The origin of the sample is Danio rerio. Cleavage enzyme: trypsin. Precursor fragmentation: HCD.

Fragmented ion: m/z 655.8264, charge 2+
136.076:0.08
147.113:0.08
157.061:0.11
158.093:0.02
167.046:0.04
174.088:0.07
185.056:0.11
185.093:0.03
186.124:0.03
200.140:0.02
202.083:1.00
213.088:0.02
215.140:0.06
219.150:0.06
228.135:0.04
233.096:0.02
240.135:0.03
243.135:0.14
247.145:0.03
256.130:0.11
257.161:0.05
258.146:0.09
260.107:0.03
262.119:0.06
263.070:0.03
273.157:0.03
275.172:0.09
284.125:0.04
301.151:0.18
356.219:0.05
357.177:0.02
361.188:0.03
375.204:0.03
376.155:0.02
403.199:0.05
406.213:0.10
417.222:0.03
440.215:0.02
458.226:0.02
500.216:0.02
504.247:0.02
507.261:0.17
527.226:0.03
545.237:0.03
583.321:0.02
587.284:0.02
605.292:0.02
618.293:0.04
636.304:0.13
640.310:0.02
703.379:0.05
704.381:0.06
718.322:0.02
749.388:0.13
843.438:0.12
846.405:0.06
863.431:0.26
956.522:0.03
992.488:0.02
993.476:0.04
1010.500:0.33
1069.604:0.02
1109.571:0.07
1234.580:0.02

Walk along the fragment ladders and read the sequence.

The precursor, m/z 655.8264 with charge state 2+, has neutral mass 1309.638 Da.

The y ions, taken from the C-terminus, build up from water plus a proton (19.018):
y1 147.113: +128.095 = K
y2 275.172: +128.059 = Q
y3 406.213: +131.041 = M
y4 507.261: +101.048 = T
y5 636.304: +129.043 = E
y6 749.388: +113.084 = L/I
y7 863.431: +114.043 = N
y8 1010.500: +147.069 = F
y9 1109.571: +99.071 = V
The gap from the last y ion to the whole peptide (MH+) is 201.07, which corresponds to a gap that may be N + S (this step gives no order)

Take a proton (1.007) as the start and read the b series from the N-terminus:
b2 202.083: +201.076 = a gap that may be N + S (this step gives no order)
b3 301.151: +99.068 = V

So far the sequence reads [gap 201.076]VFNLETMQK, with masses in place of the unread parts. I and L are not distinguished.

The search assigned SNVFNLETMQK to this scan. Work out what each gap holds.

SN accounts for the 201.076 gap (calc. 201.075).
Peptide mass: 1309.634 Da (calculated).

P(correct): 99%
Peak identities: 202.08 b2, 1010.50 y8, 863.43 y7, 301.15 b3, 507.26 y4, 243.14 int LE, 749.39 y6, 636.30 y5, 185.06 b2-17, 406.21 y3, 258.15 y2-17, 275.17 y2, 147.11 y1, 1109.57 y9, 174.09 a2, 219.15 int VF-28, 262.12 int FN, 846.41 y7-17, 215.14 int LE-28, 257.16 y2-18, 228.14 int NL, 618.29 y5-18, 993.48 y8-17, 284.13 b3-17, 273.16 a3, 545.24 b5-17, 361.19 int NVF, 260.11 int MQ, 375.20 int FNL, 247.15 int VF, 458.23 int NLET, 357.18 int NLE, 504.25 int FNLE, 992.49 y8-18, 200.14 int NL-28, 233.10 int TM